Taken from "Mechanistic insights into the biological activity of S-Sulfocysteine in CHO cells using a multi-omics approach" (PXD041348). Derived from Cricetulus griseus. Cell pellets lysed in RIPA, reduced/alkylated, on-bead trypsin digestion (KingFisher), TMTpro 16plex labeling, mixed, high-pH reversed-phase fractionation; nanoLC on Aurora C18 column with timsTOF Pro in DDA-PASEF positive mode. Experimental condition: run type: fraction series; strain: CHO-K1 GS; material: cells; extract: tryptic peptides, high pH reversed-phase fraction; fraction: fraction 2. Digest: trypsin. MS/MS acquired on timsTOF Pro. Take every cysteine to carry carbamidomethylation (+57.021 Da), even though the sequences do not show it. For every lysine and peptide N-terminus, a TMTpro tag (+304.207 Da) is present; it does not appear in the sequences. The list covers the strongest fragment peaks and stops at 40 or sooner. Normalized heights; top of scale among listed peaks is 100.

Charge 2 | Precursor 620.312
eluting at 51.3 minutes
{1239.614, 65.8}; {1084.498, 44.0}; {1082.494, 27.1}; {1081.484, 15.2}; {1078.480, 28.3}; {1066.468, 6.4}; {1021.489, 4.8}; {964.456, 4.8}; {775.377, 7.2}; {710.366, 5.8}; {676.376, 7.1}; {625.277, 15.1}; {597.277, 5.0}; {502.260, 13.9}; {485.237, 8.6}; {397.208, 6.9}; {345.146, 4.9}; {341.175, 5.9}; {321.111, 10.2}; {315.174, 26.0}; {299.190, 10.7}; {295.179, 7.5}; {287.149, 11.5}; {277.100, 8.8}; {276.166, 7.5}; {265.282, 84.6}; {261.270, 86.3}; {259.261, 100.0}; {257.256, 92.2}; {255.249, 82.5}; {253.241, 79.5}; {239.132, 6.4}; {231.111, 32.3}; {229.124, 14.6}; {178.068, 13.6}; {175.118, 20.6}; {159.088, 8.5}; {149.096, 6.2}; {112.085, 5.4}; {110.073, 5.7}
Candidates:
- CCIPETR (90%)
Modified residues: only the fixed ones; Elemental formula: C44[13C]7H87N13[15N]2O16S2; Share of listed intensity explained: 15%; Bond coverage: 5 of 6; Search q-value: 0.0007; Order taken from the database: P4-E5
Ions assigned:
{1239.614, 65.8} = parent; {1084.498, 44.0} = unknown; {1082.494, 27.1} = unknown; {1081.484, 15.2} = unknown; {1078.480, 28.3} = unknown; {1066.468, 6.4} = unknown; {1021.489, 4.8} = unknown; {964.456, 4.8} = b5; {775.377, 7.2} = y6; {710.366, 5.8} = a3; {676.376, 7.1} = unknown; {625.277, 15.1} = b2; {597.277, 5.0} = a2; {502.260, 13.9} = y4; {485.237, 8.6} = y4-17; {397.208, 6.9} = unknown; {345.146, 4.9} = unknown; {341.175, 5.9} = unknown; {321.111, 10.2} = unknown; {315.174, 26.0} = unknown; {299.190, 10.7} = unknown; {295.179, 7.5} = unknown; {287.149, 11.5} = unknown; {277.100, 8.8} = unknown; {276.166, 7.5} = y2; {265.282, 84.6} = unknown; {261.270, 86.3} = unknown; {259.261, 100.0} = unknown; {257.256, 92.2} = unknown; {255.249, 82.5} = unknown; {253.241, 79.5} = unknown; {239.132, 6.4} = unknown; {231.111, 32.3} = unknown; {229.124, 14.6} = unknown; {178.068, 13.6} = unknown; {175.118, 20.6} = y1; {159.088, 8.5} = unknown; {149.096, 6.2} = unknown; {112.085, 5.4} = unknown; {110.073, 5.7} = unknown